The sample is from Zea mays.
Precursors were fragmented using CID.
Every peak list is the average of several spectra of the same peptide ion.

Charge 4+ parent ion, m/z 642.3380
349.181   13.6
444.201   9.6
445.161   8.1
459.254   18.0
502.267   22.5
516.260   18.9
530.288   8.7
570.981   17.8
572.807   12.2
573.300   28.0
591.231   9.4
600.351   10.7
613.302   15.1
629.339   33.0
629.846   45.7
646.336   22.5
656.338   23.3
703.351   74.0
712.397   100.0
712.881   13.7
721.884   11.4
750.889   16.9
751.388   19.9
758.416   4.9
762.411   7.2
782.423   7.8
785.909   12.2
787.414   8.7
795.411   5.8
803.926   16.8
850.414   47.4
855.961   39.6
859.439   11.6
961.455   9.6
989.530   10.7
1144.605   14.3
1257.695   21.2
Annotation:
b5+: 444.201
b10++: 516.260
b15+++: 530.288
b11++: 572.807
b12++: 629.339
b12++ isotope: 629.846
y6+: 646.336
y7+: 703.351
b14-H2O++: 712.397
b15-H2O++: 785.909
b8+: 795.411
y8+: 850.414
y9-NH3+: 961.455
b19++: 989.530
b11+: 1144.605
b12+: 1257.695
Rank 1: LSDAGLTHVHLLPSFQFGGVDDIK 90%
Modifications: none
Bond coverage: 10 of 23
Order not fixed by the main ion series: L1-G5, L6-H8, V9-H10, P13-F15, V20-K24